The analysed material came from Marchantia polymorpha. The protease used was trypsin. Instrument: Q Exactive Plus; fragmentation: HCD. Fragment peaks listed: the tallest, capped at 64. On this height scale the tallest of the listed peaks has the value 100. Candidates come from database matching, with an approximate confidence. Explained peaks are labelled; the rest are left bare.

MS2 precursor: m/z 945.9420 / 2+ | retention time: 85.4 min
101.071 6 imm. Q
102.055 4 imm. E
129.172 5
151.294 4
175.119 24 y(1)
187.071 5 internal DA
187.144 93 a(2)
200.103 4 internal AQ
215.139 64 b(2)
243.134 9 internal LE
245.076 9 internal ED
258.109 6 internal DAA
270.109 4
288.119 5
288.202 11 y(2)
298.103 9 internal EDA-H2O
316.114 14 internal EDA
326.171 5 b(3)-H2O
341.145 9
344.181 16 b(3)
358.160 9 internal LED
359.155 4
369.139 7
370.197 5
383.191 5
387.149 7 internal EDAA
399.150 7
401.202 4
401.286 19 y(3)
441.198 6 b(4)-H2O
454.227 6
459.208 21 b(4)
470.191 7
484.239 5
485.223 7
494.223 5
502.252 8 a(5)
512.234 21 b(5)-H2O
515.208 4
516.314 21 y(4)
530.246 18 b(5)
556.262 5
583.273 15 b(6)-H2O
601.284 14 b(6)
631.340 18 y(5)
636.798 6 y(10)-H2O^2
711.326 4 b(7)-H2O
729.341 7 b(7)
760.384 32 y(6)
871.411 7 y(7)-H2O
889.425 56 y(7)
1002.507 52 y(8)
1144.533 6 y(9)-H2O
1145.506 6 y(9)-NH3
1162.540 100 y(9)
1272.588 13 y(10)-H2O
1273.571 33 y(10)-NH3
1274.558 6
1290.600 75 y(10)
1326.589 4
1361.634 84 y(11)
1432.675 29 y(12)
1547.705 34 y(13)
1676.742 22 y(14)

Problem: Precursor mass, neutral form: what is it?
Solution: With 1.00728 as the proton mass, (m/z − 1.00728) × 2 = 1889.869 Da.

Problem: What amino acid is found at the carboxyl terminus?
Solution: Arginine (R)

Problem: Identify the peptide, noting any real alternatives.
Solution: TLEDAAQC[Carbamidomethyl]LEEDDLLR
Certainty: high, 99%

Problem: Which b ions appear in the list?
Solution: b2, b3, b4, b5, b6 and b7.

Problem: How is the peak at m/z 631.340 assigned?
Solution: The annotation at m/z 631.340 is y(5), which stands for the last 5 residues (DDLLR), charge 1+.

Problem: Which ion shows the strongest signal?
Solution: m/z: 1162.540 | Ion: y(9) | Description: the last 9 residues (CLEEDDLLR), charge 1+

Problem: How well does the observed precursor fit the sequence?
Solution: The mass error is +0.9 ppm, as the calculated m/z is 945.9411.